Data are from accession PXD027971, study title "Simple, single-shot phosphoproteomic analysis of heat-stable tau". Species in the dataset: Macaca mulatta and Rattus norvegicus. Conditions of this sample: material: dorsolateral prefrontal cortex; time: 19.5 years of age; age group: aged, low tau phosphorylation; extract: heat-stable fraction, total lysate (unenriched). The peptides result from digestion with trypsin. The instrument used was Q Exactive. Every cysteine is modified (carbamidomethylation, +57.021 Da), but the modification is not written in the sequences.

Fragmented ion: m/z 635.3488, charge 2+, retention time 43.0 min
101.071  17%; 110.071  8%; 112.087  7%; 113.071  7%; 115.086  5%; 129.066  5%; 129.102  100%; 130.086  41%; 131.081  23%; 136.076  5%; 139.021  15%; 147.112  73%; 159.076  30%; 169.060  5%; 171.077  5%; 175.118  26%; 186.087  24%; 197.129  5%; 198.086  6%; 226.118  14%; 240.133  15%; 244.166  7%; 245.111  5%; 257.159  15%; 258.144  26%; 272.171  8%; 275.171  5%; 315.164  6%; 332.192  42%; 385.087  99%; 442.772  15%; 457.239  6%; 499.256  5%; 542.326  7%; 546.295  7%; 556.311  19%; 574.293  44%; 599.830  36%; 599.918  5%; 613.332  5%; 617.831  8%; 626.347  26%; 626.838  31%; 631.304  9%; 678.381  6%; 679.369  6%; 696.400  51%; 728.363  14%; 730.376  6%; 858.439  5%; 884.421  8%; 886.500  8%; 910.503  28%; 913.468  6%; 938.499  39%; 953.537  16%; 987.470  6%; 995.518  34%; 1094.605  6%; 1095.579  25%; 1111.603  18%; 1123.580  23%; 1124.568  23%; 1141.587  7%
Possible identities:
1) ASGTTRPGPLGQK | very high, 99%
Mods: none
Matched intensity: 70%
Bonds covered: 8 of 12
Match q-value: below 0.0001
Source protein: Proline rich 36 (PRR36, F7AVI8)
Organism: Macaca mulatta
Neutral mass: 1268.683 Da
Peak annotations:
y1-H2O	129.102
y1	147.112
y7	696.400
b6	574.293
y3	332.192
y1-NH3	130.086
b10	938.499
y12 2+	599.830
b11	995.518
prec-NH3 2+	626.838
b2	159.076
a10	910.503
prec-H2O 2+	626.347
y2-NH3	258.144
a12	1095.579
int GQ	186.087
b12	1123.580
a2	131.081
y11 2+	556.311
y11	1111.603
imm. Q	101.071
y9	953.537
y2-H2O	257.159
b8	728.363
imm. R-NH3	112.087
y5	542.326
a6	546.295
y7-NH3	679.369
b3-H2O	198.086
y3-NH3	315.164
y11-NH3	1094.605
y2	275.171